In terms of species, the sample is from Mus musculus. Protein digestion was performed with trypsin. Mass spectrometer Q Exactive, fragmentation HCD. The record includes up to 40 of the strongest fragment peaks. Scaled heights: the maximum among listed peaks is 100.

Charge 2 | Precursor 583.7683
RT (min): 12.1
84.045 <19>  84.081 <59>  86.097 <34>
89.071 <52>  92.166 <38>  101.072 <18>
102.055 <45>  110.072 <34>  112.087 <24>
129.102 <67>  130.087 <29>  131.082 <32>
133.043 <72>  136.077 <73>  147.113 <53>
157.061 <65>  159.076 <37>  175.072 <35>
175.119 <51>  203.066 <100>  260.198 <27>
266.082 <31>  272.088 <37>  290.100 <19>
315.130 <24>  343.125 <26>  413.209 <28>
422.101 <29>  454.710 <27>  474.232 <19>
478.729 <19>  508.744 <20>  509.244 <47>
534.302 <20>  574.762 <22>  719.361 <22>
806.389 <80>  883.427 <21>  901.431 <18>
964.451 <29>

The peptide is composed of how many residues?
It contains 11 residues.

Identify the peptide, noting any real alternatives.
SDSASDSQEIK - high

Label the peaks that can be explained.
147.113 (y1); 260.198 (y2); 719.361 (y6); 806.389 (y7); 964.451 (y9); 203.066 (b2); 290.100 (b3); 129.102 (y1-18); 130.087 (y1-17); 272.088 (b3-18); 343.125 (b4-18); 175.072 (a2); 574.762 (precursor-18^2); 84.045 (immonium E-18); 84.081 (immonium K-17); 86.097 (immonium L/I); 101.072 (immonium Q); 102.055 (immonium E)

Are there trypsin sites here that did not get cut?
Count: 0.

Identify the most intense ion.
The peak at m/z 203.066 is b2: the first 2 residues (SD), charge 1+.

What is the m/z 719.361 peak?
The peak at m/z 719.361 comes from y6, that is, the last 6 residues (DSQEIK), charge 1+.